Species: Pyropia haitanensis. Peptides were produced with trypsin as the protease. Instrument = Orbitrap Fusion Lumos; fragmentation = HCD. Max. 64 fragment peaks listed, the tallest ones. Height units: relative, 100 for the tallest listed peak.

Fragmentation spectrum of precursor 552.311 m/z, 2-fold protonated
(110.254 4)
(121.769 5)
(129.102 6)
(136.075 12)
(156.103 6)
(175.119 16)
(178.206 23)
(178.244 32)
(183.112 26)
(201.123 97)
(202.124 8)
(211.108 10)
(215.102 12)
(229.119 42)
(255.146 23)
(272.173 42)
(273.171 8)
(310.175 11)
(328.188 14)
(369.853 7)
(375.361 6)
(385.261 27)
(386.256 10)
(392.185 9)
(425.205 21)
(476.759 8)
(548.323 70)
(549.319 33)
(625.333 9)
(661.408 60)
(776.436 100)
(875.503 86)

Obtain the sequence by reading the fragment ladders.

The precursor ion (m/z 552.311, charge 2+) has a neutral mass of 1102.607 Da.

The y series is read from the C-terminus and starts from water plus a proton (19.018):
y1 175.119: +156.101 = R
y2 272.173: +97.054 = P
y3 385.261: +113.088 = L/I
y4 548.323: +163.062 = Y
y5 661.408: +113.085 = L/I
y6 776.436: +115.028 = D
y7 875.503: +99.067 = V
From the last y ion up to MH+: 228.11 = a gap that may be D + L/I, or E + V, or M + P (this step gives no order)

b ions read from the N-terminal end; the starting point is a proton (1.007):
b2 229.119: +228.112 = a gap that may be D + L/I, or E + V, or M + P (this step gives no order)
b3 328.188: +99.069 = V

Partial sequence: [gap 228.112]VDLYLPR. Each L may be isoleucine.

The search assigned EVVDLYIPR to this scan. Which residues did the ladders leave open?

Gap 228.112 -> EV (228.111)
Total: 1102.602 Da calculated, 1102.607 Da from the precursor.

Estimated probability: 99%
Ions assigned: 175.12 -> y1, 272.17 -> y2, 385.26 -> y3, 548.32 -> y4, 661.41 -> y5, 776.44 -> y6, 875.50 -> y7, 229.12 -> b2, 328.19 -> b3, 255.15 -> y2-17, 211.11 -> b2-18, 310.18 -> b3-18, 425.21 -> b4-18, 201.12 -> a2, 215.10 -> int(VD), 392.19 -> int(DLY), 136.08 -> imm(Y)